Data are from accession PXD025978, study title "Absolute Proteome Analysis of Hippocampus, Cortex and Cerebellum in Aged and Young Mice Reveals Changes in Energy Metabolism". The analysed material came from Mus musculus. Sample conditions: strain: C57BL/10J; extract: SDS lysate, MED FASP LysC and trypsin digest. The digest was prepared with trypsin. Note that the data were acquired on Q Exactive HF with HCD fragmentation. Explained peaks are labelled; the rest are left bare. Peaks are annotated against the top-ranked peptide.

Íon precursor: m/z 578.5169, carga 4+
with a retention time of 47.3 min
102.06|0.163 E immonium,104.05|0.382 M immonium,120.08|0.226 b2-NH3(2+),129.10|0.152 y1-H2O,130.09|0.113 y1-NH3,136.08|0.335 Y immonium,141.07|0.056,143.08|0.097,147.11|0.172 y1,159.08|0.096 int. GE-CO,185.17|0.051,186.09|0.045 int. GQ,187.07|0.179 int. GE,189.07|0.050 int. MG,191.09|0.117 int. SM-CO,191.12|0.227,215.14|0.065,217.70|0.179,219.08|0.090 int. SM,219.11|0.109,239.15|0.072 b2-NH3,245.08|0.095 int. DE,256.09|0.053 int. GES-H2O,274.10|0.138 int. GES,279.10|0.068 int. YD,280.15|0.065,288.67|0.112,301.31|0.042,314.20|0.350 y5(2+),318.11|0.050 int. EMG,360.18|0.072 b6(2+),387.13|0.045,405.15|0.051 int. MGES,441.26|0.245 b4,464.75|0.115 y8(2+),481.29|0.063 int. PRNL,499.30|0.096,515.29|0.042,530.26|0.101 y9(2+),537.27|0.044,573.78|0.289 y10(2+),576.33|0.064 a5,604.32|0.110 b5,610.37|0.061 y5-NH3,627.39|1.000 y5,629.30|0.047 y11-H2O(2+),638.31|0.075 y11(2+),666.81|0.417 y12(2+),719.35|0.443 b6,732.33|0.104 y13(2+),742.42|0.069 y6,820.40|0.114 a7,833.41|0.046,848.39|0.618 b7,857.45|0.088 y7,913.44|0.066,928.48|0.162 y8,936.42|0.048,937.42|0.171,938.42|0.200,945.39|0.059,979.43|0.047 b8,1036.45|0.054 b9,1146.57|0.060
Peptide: VRGQYDEMGESMADDPRNLK 0.99
Mass error: +0.7 ppm
Explained intensity: 80%
Protein: Protein piccolo (Pclo, Q9QYX7)
Protein's organism: Mus musculus
Order not fixed by the main ion series: V1-Q4, P16-L19